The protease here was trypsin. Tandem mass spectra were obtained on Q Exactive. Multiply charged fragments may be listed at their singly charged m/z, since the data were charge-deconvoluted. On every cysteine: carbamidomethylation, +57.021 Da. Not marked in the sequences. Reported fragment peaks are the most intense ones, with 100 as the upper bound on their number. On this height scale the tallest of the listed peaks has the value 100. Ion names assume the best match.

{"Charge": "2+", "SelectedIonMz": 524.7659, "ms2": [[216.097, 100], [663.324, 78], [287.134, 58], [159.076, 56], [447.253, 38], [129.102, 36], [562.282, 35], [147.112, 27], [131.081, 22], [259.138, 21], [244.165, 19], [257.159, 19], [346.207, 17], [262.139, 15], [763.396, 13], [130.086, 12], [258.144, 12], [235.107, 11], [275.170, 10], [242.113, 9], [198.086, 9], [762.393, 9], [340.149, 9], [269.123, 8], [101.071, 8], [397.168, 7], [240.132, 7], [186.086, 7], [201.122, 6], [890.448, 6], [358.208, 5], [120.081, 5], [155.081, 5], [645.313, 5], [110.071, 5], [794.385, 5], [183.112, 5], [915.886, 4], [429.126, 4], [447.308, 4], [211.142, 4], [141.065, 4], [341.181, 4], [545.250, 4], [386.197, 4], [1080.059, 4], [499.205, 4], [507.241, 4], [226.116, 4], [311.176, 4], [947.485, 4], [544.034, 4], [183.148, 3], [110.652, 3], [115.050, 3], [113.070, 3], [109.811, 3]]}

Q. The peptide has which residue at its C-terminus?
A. Lysine, written K.

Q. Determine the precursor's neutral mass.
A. Mass (neutral) 1047.517 Da, computed as (m/z − 1.00728) × 2.

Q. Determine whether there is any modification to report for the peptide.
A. Yes. To be listed: deamidation on N7.

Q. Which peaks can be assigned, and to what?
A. 101.071 is immonium Q | 115.050 is int. GG | 129.102 is y1-H2O | 130.086 is y1-NH3 | 131.081 is a2 | 141.065 is b2-H2O | 147.112 is y1 | 159.076 is b2 | 183.112 is int. VT-H2O | 186.086 is int. GGA | 198.086 is b3-H2O | 201.122 is int. VT | 216.097 is b3 | 257.159 is y2-H2O | 258.144 is y2-NH3 | 259.138 is a4 | 269.123 is b4-H2O | 275.170 is y2 | 287.134 is b4 | 346.207 is y3 | 358.208 is a5 | 386.197 is b5 | 447.253 is y4 | 545.250 is y5-NH3 | 562.282 is y5 | 645.313 is y6-H2O | 663.324 is y6 | 762.393 is y7 | 890.448 is y9 | 947.485 is y10

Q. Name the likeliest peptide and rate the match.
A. {"TGGAVTN[Deamidated]TAQK": "99%"}

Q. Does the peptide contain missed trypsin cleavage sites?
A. Missed cleavages: none.

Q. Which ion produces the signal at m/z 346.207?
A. You are looking at y3 at m/z 346.207, which corresponds to the last 3 residues (AQK), charge 1+.

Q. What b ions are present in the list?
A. b2, b3, b4 and b5.

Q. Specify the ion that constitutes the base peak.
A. The identity of the m/z 216.097 peak is b3: the first 3 residues (TGG), charge 1+.